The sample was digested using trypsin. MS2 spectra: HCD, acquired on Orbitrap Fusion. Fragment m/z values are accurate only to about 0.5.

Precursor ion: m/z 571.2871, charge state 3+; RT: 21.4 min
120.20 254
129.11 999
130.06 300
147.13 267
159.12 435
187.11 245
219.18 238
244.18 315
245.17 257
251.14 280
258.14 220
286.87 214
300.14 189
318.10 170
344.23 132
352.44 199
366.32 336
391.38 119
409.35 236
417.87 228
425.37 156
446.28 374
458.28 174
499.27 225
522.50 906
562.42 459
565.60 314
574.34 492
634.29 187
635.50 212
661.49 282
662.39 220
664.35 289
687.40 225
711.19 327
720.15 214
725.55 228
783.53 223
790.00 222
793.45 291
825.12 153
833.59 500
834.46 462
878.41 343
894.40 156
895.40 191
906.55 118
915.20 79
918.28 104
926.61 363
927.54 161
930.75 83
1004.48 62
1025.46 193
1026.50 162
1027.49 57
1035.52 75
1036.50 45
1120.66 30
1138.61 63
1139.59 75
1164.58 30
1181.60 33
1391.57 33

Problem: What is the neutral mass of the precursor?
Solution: Using (m/z − 1.00728) × 3, the mass is 1710.839 Da.

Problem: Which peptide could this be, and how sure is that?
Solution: TGDKECPFFIKGNQK
Reliability: very strong

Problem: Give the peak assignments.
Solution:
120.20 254 imm. F
129.11 999 y1-18
130.06 300 ?
147.13 267 y1
159.12 435 b2
187.11 245 ?
219.18 238 ?
244.18 315 ?
245.17 257 ?
251.14 280 ?
258.14 220 y2-17
286.87 214 ?
300.14 189 ?
318.10 170 ?
344.23 132 y6(2+)
352.44 199 ?
366.32 336 b7(2+)
391.38 119 ?
409.35 236 ?
417.87 228 y7(2+)
425.37 156 ?
446.28 374 y4
458.28 174 ?
499.27 225 ?
522.50 906 ?
562.42 459 ?
565.60 314 precursor-18(3+)
574.34 492 y5
634.29 187 b6
635.50 212 ?
661.49 282 ?
662.39 220 ?
664.35 289 ?
687.40 225 y6
711.19 327 ?
720.15 214 y12(2+)
725.55 228 ?
783.53 223 b14(2+)
790.00 222 ?
793.45 291 ?
825.12 153 ?
833.59 500 ?
834.46 462 ?
878.41 343 b8
894.40 156 ?
895.40 191 ?
906.55 118 ?
915.20 79 ?
918.28 104 ?
926.61 363 ?
927.54 161 ?
930.75 83 ?
1004.48 62 ?
1025.46 193 b9
1026.50 162 ?
1027.49 57 ?
1035.52 75 ?
1036.50 45 ?
1120.66 30 b10-18
1138.61 63 b10
1139.59 75 ?
1164.58 30 y10-17
1181.60 33 y10
1391.57 33 ?

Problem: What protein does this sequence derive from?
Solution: Retinitis pigmentosa 9 protein homolog (rp9, P97762), residues 107 to 121.

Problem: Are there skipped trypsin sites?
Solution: Yes, 2: after K4 and K11.

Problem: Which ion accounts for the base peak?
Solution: The ion y1-18 gives the peak at m/z 129.11; it corresponds to the last residue (K), charge 1+ after loss of water.